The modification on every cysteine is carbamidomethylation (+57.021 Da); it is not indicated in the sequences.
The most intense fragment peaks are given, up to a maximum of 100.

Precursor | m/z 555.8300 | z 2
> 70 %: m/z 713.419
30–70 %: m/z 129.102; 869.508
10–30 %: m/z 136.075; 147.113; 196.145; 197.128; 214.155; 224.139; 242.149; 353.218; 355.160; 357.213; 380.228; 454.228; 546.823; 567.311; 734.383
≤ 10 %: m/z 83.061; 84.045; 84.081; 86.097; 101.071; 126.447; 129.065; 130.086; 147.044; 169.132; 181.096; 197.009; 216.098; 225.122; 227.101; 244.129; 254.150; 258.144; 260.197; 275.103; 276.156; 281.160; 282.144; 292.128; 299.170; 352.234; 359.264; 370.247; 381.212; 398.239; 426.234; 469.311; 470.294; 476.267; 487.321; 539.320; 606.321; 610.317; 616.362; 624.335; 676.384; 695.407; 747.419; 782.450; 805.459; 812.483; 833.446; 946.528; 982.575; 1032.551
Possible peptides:
- QLGVPEQVLK (99%)
Mods: none | Formula: C50H87N13O15 | Calculated mass: 1109.6445 Da | Precursor error: +0.9 ppm | Matched intensity: 79% | Bonds covered: 8 of 9 | From protein: Uncharacterized protein (SMACR_08951, A0A8S8ZRW8) | Residues: 442-451 | Organism: Sordaria macrospora | Observed mass: 1109.645 Da
Peak identities: 84.05 immonium E-H2O; 84.08 immonium K-NH3; 86.10 immonium L/I; 101.07 a1+; 129.10 y1-H2O+; 130.09 y1-NH3+; 147.11 y1+; 169.13 internal VP-CO; 197.13 internal VP; 214.16 a2+; 224.14 b2-H2O+; 225.12 b2-NH3+; 227.10 internal PE; 242.15 b2+; 254.15 internal GVP; 260.20 y2+; 281.16 b3-H2O+; 282.14 b3-NH3+; 299.17 b3+; 355.16 internal PEQ; 357.21 y6++; 359.26 y3+; 370.25 a4+; 380.23 b4-H2O+; 381.21 b4-NH3+; 398.24 b4+; 454.23 internal VPEQ; 469.31 y4-H2O+; 470.29 y4-NH3+; 487.32 y4+; 546.82 precursor-H2O++; 567.31 internal PEQVL; 606.32 b6-H2O+; 616.36 y5+; 624.34 b6+; 695.41 y6-H2O+; 713.42 y6+; 734.38 b7-H2O+; 812.48 y7+; 833.45 b8-H2O+; 869.51 y8+; 946.53 b9-H2O+
Likely interfering peptide: YQVDKDGLASLTVEK, 3+, precursor 555.96. Ions: 276.16 y2+; 292.13 b2+; 476.27 y4+; 676.38 y6+; 747.42 y7+; 1032.55 y10+

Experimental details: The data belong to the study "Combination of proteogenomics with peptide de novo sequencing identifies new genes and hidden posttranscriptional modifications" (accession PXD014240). The sample originates from Sordaria macrospora. The digest was prepared with trypsin.